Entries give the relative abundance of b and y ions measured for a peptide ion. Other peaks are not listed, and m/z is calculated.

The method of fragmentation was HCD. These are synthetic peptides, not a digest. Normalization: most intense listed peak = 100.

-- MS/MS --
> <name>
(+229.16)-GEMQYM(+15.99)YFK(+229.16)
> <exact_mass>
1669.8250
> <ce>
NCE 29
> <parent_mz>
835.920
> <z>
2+
M/Z	Relative intensity (%)	ion
287.1917	21	b(1)
376.2757	100	y(1)
416.2343	69	b(2)
523.3442	49	y(2)
547.2748	45	b(3)
675.3333	76	b(4)
686.4075	43	y(3)
833.4429	10	y(4)
838.3967	55	b(5)
985.4321	10	b(6)
996.5062	6	y(5)
1148.4954	5	b(7)
1295.5638	6	b(8)

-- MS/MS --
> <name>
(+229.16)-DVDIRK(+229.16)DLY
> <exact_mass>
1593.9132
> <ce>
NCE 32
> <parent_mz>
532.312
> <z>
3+
M/Z	Relative intensity (%)	ion
182.0812	1	y(1)
345.1971	4	b(1)
444.2656	3	b(2)
518.8213	100	y(6)(2+)
559.2925	87	b(3)
625.8690	2	y(8)(2+)
767.4501	2	y(4)

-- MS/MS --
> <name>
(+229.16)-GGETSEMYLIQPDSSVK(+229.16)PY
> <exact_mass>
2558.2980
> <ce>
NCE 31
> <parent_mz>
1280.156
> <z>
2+
M/Z	Relative intensity (%)	ion
279.1339	4	y(2)
287.1917	3	b(1)
344.2131	3	b(2)
473.2557	16	b(3)
574.3034	11	b(4)
636.3918	39	y(3)
661.3354	10	b(5)
735.4603	8	y(4)
790.3781	37	b(6)
822.4922	8	y(5)
909.5243	37	y(6)
921.4185	35	b(7)
1024.5513	4	y(7)
1084.4818	40	b(8)
1121.6040	65	y(8)
1141.0929	100	b(17)(2+)
1189.6194	2	b(18)(2+)
1197.5659	43	b(9)
1249.6626	22	y(9)
1310.6500	35	b(10)
1362.7467	9	y(10)
1438.7085	22	b(11)
1475.8307	4	y(11)
1650.7882	3	b(13)

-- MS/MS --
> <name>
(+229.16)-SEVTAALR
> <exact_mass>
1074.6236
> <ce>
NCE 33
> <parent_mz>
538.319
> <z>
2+
M/Z	Relative intensity (%)	ion
175.1190	100	y(1)
288.2030	5	y(2)
317.2022	12	b(1)
359.2401	2	y(3)
430.2773	5	y(4)
446.2448	23	b(2)
531.3250	11	y(5)
545.3132	16	b(3)
630.3933	19	y(6)
646.3609	17	b(4)
717.3980	38	b(5)
759.4359	13	y(7)
788.4351	80	b(6)
901.5192	30	b(7)

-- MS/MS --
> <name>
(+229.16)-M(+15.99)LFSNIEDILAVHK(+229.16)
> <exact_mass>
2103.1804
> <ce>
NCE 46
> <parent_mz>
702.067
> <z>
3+
M/Z	Relative intensity (%)	ion
257.1710	45	y(2)(2+)
306.7052	4	y(3)(2+)
376.2757	100	y(1)
377.2056	20	b(1)
398.7657	1	y(5)(2+)
490.2897	32	b(2)
513.3347	80	y(2)
612.4031	22	y(3)
637.3581	25	b(3)
683.4402	22	y(4)
724.3901	10	b(4)
796.5242	8	y(5)
838.4330	42	b(5)
909.6083	1	y(6)
951.5171	4	b(6)
1024.6353	1	y(7)
1080.5597	1	b(7)
1195.5867	9	b(8)

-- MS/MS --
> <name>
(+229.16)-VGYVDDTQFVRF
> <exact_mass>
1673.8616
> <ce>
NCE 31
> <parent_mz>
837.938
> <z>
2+
M/Z	Relative intensity (%)	ion
166.0863	5	y(1)
322.1874	7	y(2)
329.2386	62	b(1)
386.2601	17	b(2)
421.2558	4	y(3)
549.3234	26	b(3)
568.3242	6	y(4)
648.3918	23	b(4)
696.3828	5	y(5)
763.4188	60	b(5)
797.4304	100	y(6)
878.4457	90	b(6)
912.4574	50	y(7)
979.4934	11	b(7)
1027.4844	12	y(8)
1107.5520	20	b(8)
1126.5527	7	y(9)
1254.6204	8	b(9)
1289.6161	4	y(10)
1346.6376	32	y(11)
1353.6888	6	b(10)

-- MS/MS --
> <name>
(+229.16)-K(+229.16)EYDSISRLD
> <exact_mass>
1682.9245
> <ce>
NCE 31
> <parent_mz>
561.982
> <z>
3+
M/Z	Relative intensity (%)	ion
202.1186	4	y(3)(2+)
247.1288	11	y(2)
294.2177	8	b(1)(2+)
358.7390	31	b(2)(2+)
440.2707	8	b(3)(2+)
497.7841	100	b(4)(2+)
541.3001	39	b(5)(2+)
597.8422	35	b(6)(2+)
603.3461	8	y(5)
641.3582	19	b(7)(2+)
690.3781	73	y(6)
805.4050	16	y(7)
968.4683	16	y(8)
1097.5110	11	y(9)

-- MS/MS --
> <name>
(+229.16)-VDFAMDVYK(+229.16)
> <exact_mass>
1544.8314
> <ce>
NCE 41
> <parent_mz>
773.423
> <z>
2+
M/Z	Relative intensity (%)	ion
329.2386	27	b(1)
376.2757	39	y(1)
444.2656	100	b(2)
539.3391	32	y(2)
591.3340	31	b(3)
638.4075	25	y(3)
662.3711	30	b(4)
753.4344	9	y(4)
793.4116	9	b(5)
884.4749	7	y(5)
908.4385	59	b(6)
955.5120	5	y(6)
1007.5070	7	b(7)
1102.5804	4	y(7)
1170.5703	2	b(8)
1217.6074	3	y(8)

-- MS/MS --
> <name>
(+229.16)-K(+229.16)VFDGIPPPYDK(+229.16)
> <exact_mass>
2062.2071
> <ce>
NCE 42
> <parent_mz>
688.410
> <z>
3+
M/Z	Relative intensity (%)	ion
294.2177	10	b(1)(2+)
327.6866	1	y(3)(2+)
343.7519	10	b(2)(2+)
376.2130	48	y(4)(2+)
376.2757	72	y(1)
417.2861	8	b(3)(2+)
424.7394	91	y(5)(2+)
473.2658	8	y(6)(2+)
474.7996	100	b(4)(2+)
491.3027	39	y(2)
503.3103	99	b(5)(2+)
559.8524	14	b(6)(2+)
587.4281	30	b(1)
608.3787	2	b(7)(2+)
654.3660	36	y(3)
686.4965	10	b(2)
751.4188	74	y(4)
833.5649	4	b(3)
848.4716	37	y(5)
945.5243	11	y(6)
948.5919	28	b(4)
1005.6133	32	b(5)
1118.6974	4	b(6)

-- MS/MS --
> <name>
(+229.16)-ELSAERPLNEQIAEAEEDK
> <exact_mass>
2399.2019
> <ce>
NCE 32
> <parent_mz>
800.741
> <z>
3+
M/Z	Relative intensity (%)	ion
147.1128	31	y(1)
262.1397	44	y(2)
359.2128	38	b(1)
391.1823	8	y(3)
458.2585	11	b(6)(2+)
472.2969	17	b(2)
520.2249	5	y(4)
559.3289	15	b(3)
563.3269	9	b(8)(2+)
591.2620	8	y(5)
620.3484	25	b(9)(2+)
630.3660	11	b(4)
684.8697	40	b(10)(2+)
748.8990	100	b(11)(2+)
759.4086	13	b(5)
805.4410	40	b(12)(2+)
821.4076	3	y(14)(2+)
840.9595	43	b(13)(2+)
905.4808	57	b(14)(2+)
915.5097	5	b(6)
940.9994	15	b(15)(2+)
1005.5207	11	b(16)(2+)
1021.5055	3	y(18)(2+)
1127.5554	6	b(18)(2+)
1496.7906	5	b(11)

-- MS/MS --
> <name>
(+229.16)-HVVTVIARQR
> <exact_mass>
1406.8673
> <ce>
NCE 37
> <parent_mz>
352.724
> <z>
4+
M/Z	Relative intensity (%)	ion
175.1190	23	y(1)
184.1182	12	b(1)(2+)
233.6524	1	b(2)(2+)
265.6615	1	y(4)(2+)
303.1775	6	y(2)
322.2036	8	y(5)(2+)
367.2291	100	b(1)
369.2396	2	b(8)(3+)
371.7378	11	y(6)(2+)
422.2616	23	y(7)(2+)
459.2786	2	y(3)
466.2975	23	b(2)
471.7958	12	y(8)(2+)
521.3300	1	y(9)(2+)
530.3157	5	y(4)
565.3660	2	b(3)
643.3998	7	y(5)
666.4136	1	b(4)
742.4683	3	y(6)
843.5159	2	y(7)